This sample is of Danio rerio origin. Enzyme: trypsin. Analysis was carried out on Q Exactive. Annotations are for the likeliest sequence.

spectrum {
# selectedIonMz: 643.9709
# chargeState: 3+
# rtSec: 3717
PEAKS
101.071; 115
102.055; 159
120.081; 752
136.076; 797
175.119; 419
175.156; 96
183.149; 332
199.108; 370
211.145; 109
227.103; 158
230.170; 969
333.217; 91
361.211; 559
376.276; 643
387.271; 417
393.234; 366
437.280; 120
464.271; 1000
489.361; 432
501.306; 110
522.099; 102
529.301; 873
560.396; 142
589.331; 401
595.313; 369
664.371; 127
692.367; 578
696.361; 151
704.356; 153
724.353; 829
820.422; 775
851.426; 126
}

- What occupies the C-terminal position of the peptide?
  Arginine (R)

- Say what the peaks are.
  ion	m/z
y1	175.12
y3	387.27
y5	589.33
y6	704.36
y7	851.43
b1	393.23
b2	464.27
b3	595.31
b4	724.35
a4	696.36
internal EP-CO	199.11
internal EP	227.10
imm. E	102.06
imm. F	120.08
imm. Y	136.08
intact tag	230.17

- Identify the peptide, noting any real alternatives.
  (+229.16)-YAMEPEEFDSDVLR (confidence 99%)
Likely co-fragmented peptide: (+229.16)-MPAYQPLVDQAIK(+229.16), 3+, precursor 644.70. Ions: y1 376.28, y2 489.36, b3 529.30, y3 560.40, b4 692.37, b5 820.42